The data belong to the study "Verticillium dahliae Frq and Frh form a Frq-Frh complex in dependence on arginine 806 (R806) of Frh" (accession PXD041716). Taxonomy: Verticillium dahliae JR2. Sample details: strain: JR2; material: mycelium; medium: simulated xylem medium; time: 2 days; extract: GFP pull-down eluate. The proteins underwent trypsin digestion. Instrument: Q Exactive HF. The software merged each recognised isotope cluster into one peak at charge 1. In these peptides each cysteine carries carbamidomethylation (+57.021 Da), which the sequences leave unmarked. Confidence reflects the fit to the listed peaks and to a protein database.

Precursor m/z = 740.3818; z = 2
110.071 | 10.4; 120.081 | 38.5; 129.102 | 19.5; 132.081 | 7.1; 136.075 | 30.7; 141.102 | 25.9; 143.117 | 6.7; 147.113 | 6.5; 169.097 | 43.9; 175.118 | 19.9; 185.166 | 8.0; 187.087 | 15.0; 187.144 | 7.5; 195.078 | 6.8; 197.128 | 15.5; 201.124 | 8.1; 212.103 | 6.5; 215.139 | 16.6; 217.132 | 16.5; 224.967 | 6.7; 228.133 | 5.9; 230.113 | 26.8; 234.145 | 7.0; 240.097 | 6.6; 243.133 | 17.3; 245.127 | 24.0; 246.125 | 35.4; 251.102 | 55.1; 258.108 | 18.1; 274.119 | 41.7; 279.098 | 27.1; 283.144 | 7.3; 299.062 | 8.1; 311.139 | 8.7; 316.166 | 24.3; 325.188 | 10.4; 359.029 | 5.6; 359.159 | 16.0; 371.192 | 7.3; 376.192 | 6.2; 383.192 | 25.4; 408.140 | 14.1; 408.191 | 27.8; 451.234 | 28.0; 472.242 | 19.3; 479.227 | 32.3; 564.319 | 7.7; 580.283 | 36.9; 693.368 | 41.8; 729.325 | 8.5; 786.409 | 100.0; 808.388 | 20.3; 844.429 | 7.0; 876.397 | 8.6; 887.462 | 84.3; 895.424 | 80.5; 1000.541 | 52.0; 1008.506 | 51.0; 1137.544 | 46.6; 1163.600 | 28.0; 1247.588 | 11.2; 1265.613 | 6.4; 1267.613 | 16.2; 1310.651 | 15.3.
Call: ITQELSDLGFNSR
ID confidence: fairly confident, 90%
Theoretical neutral mass: 1478.7365 Da | Mass error: +8.5 ppm | Share of listed intensity explained: 32% | Stretches of unproven order: I1-T2, G9-F10, N11-S12
Peaks accounted for: 120.08 -> F immonium; 175.12 -> y1; 187.14 -> a2; 197.13 -> b2-H2O; 215.14 -> b2; 245.13 -> y2-NH3; 325.19 -> b3-H2O; 371.19 -> internal QEL; 376.19 -> y3; 472.24 -> b4; 580.28 -> y5; 693.37 -> y6; 808.39 -> y7; 895.42 -> y8; 1008.51 -> y9; 1137.54 -> y10; 1247.59 -> y11-H2O; 1265.61 -> y11